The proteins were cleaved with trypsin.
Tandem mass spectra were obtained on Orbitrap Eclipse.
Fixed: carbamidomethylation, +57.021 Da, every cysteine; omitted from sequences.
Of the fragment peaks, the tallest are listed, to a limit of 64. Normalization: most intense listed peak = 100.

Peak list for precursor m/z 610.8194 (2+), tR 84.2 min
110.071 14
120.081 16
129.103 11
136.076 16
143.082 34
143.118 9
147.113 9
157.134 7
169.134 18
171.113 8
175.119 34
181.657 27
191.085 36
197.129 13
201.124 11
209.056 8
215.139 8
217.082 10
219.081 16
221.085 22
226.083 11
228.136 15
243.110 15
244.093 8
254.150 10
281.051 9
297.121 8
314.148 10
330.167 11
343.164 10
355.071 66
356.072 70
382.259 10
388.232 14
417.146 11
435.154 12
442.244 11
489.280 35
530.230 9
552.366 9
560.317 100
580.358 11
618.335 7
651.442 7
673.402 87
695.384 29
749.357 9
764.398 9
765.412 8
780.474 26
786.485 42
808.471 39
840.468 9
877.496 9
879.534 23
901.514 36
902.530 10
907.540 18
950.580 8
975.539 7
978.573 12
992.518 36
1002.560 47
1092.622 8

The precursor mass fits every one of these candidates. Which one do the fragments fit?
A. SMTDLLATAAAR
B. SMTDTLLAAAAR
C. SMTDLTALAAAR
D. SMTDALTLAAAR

A, i.e. SMTDLLATAAAR. b and y ions matched in the spectrum: 10 for A, 7 for B, 8 for C and 7 for D.

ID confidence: 99%
Peak labels: [(560.317, "y6"), (673.402, "y7"), (1002.560, "y10"), (786.485, "y8"), (901.514, "y9"), (191.085, "a2"), (489.280, "y5"), (175.119, "y1"), (219.081, "b2"), (388.232, "y4"), (435.154, "b4"), (417.146, "b4-H2O"), (330.167, "internal TDL"), (530.230, "b5-H2O")]